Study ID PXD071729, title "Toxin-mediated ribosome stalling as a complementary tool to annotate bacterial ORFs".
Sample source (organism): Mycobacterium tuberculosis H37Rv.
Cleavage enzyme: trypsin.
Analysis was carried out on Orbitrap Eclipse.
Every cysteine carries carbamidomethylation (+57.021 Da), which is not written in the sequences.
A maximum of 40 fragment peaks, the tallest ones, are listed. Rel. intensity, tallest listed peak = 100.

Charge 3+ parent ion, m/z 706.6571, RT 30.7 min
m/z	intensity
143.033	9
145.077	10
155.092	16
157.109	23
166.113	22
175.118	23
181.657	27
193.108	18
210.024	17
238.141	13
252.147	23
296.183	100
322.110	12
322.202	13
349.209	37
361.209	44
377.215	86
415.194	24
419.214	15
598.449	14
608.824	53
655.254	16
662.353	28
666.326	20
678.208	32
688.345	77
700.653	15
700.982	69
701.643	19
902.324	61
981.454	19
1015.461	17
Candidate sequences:
  RGGGGGDDDDIAGSTAAGQERR, 0.60
Assignments: 157.109 (y1-H2O), 166.113 (y2^2), 175.118 (y1), 608.824 (y12^2), 655.254 (b8-NH3), 666.326 (y13^2), 700.653 (parent-H2O^3), 700.982 (parent-NH3^3), 902.324 (b10)